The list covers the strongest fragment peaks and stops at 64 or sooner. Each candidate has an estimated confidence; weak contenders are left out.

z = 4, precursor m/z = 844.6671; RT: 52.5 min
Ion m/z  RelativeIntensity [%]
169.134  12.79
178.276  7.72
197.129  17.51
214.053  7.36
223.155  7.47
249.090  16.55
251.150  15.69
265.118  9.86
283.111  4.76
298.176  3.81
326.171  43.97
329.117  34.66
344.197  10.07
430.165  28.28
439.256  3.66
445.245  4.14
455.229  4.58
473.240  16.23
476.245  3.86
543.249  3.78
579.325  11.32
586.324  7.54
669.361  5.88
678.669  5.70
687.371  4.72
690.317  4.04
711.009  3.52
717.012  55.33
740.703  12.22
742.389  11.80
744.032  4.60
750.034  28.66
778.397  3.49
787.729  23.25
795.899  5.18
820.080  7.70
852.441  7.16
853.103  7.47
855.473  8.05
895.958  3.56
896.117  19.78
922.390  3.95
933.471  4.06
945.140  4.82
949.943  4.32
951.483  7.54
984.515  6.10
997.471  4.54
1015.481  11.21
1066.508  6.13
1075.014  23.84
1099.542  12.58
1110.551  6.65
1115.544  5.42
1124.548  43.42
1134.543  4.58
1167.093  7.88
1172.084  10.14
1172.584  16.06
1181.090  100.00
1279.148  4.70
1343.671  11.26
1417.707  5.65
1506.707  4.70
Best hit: HLTNLYLEDKPEHISQDDVLPVEFLTM[Oxidation]Y [99%]
Formula: C153H231N35O49S
Monoisotopic mass: 3374.6381 Da
Precursor error: +0.4 ppm
Explained intensity: 86%
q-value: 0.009
Protein's organism: Saccharomyces cerevisiae
Measured neutral mass: 3374.639 Da
Residues whose order the peaks leave open: H1-L2, T3-L5, K10-H13, Q16-D17, M27-Y28
Fragment ions: b20²⁺ at 1181.090; b18³⁺ at 717.012; int(PVE) at 326.171; b19²⁺ at 1124.548; y2 at 329.117; b19³⁺ at 750.034; y3 at 430.165; b18²⁺ at 1075.014; b20³⁺ at 787.729; b23³⁺ at 896.117; int(PV) at 197.129; int(TM[Oxidation]) at 249.090; int(PVEF) at 473.240; b20-NH3²⁺ at 1172.584; b2 at 251.150; int(PV-CO) at 169.134; b9 at 1099.542; b6 at 742.389; b5 at 579.325; b23²⁺ at 1343.671; y8 at 1015.481; b20-H2O²⁺ at 1172.084; y2-CH4SO at 265.118; b7 at 855.473; b21³⁺ at 820.080; b16-NH3²⁺ at 951.483; int(PVEFL) at 586.324; a2 at 223.155; b22³⁺ at 853.103; b14²⁺ at 852.441; y9-H2O at 1110.551; b18-NH3²⁺ at 1066.508; b8 at 984.515; b17³⁺ at 678.669; b19-H2O²⁺ at 1115.544; b13²⁺ at 795.899; b24³⁺ at 945.140; int(PVEFLT) at 687.371; b22²⁺ at 1279.148; y8-H2O at 997.471; y5 at 690.317; y4 at 543.249; int(LPVE) at 439.256; b15²⁺ at 895.958

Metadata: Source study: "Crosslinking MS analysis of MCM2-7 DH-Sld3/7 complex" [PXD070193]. Biological source: Saccharomyces cerevisiae. Crosslinking mass spectrometry was used to check the 3D organisation of the phosphorylated MCM2-7 double hexamer bound to Sld3-Sld7, especially the flexible Sld3/7 regions, in support of cryo-EM models. A single BS3-crosslinked preparation was digested and fractionated by size exclusion chromatography, and each fraction was analysed by LC-MS/MS, with some fractions injected twice. Recorded for this sample: run type: fraction series; material: purified MCM2-7 double hexamer-Sld3/Sld7 protein complex; treatment: BS3 crosslinking; dose: 5 mM BS3; extract: tryptic peptides, size exclusion enriched crosslinked peptides; fraction: SEC fraction 6. Enzymatic digestion was performed using trypsin. For these measurements the instrument was Orbitrap Fusion Lumos.